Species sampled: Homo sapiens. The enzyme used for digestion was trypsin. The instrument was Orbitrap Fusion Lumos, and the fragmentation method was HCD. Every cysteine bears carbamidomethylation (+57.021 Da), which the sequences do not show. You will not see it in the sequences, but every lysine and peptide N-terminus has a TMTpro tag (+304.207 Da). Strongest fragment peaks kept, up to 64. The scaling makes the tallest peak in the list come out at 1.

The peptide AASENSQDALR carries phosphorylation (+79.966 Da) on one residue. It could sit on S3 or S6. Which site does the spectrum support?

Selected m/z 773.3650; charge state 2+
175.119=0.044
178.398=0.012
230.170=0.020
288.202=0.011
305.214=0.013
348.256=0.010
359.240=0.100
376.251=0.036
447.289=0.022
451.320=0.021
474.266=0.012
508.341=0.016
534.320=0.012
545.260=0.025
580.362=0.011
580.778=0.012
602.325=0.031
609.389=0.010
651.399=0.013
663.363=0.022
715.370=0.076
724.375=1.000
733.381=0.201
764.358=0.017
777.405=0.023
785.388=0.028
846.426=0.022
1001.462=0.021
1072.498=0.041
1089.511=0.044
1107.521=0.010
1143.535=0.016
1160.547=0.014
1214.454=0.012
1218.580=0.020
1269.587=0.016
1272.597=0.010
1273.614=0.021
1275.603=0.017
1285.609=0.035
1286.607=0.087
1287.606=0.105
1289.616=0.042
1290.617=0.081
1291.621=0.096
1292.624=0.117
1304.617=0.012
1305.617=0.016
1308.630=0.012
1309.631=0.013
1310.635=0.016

The modification is assigned to S6: AASENS[Phospho]QDALR. It is S6, and not S3, that fits b3 at 534.320, b4 at 663.363 and b5 at 777.405.

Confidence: 0.99
Ions assigned: 175.119 y1; 288.202 y2; 305.214 whole tag; 348.256 a1; 359.240 y3; 376.251 b1; 447.289 b2; 474.266 y4; 534.320 b3; 602.325 y5; 663.363 b4; 724.375 parent-H3PO4^2+; 764.358 parent-H2O^2+; 777.405 b5; 785.388 y7-H3PO4; 846.426 b6-H3PO4; 1001.462 y9-H3PO4; 1072.498 y10-H3PO4; 1089.511 b8-H3PO4; 1160.547 b9-H3PO4